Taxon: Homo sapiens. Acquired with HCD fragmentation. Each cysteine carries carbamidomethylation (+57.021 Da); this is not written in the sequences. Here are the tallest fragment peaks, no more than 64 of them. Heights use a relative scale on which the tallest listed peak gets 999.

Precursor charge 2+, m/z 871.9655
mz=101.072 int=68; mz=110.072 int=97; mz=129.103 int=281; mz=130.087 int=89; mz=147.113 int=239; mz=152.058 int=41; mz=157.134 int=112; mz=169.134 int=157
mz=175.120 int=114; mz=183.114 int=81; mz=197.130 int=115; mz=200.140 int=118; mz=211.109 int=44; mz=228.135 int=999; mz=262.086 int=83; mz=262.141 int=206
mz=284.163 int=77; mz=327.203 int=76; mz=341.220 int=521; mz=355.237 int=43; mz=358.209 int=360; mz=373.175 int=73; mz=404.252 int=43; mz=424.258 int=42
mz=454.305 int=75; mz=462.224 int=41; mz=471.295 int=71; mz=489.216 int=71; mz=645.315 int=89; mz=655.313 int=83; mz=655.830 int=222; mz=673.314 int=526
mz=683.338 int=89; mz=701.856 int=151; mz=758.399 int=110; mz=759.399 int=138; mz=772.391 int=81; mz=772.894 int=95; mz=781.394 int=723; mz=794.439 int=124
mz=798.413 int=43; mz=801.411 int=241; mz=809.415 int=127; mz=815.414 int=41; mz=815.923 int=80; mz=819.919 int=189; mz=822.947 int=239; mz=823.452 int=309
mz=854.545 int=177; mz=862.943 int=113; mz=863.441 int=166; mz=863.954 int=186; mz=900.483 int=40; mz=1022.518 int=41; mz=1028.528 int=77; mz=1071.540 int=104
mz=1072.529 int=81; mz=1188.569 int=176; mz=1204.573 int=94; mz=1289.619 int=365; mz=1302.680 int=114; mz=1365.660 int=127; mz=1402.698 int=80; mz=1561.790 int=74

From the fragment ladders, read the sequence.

The uncharged mass of the precursor at m/z 871.9655 (2+) is 1741.916 Da.

The y ladder begins at 19.018 (water plus a proton) and is read from the C-terminus:
y1 147.113: +128.095 = K
y2 262.141: +115.028 = D
y4 462.224: +200.083 = maybe A + E; order not shown
y6 673.314: +211.090 = maybe N + P; order not shown
y7 801.411: +128.097 = K
y8 900.483: +99.072 = V
y9 1028.528: +128.045 = Q
y10 1188.569: +160.041 = C(+57.02)
y11 1289.619: +101.050 = T
y12 1402.698: +113.079 = L/I
From the last y ion to the whole peptide (MH+): 340.23 = a stretch that the mass alone does not identify

b ions: N-terminus first, starting mass one proton (1.007):
b2 228.135: +227.128 = maybe A + R, or L/I + N, or Q + V; order not shown
b3 341.220: +113.085 = L/I
b4 454.305: +113.085 = L/I

These singly charged ions give only part of the sequence: [gap 227.128]LLTCQVK[gap 211.090][gap 200.083]DK. Read L as L or I.

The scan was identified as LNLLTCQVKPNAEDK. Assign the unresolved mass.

Gap 227.128 -> LN (227.127)
Gap 211.090 -> PN (211.096)
Gap 200.083 -> AE (200.080)
Total: 1741.903 Da calculated, 1741.916 Da from the precursor.

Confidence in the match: 90%
Annotation:
147.113 → y1
262.141 → y2
462.224 → y4
673.314 → y6
801.411 → y7
900.483 → y8
1028.528 → y9
1188.569 → y10
1289.619 → y11
645.315 → y11^2
1402.698 → y12
701.856 → y12^2
758.399 → y13^2
815.414 → y14^2
228.135 → b2
341.220 → b3
454.305 → b4
129.103 → y1-H2O
130.087 → y1-NH3
373.175 → y3-H2O
655.313 → y6-H2O
211.109 → b2-NH3
200.140 → a2
863.441 → prec-NH3^2
262.086 → int(TC)
489.216 → int(TCQV)
101.072 → Q immonium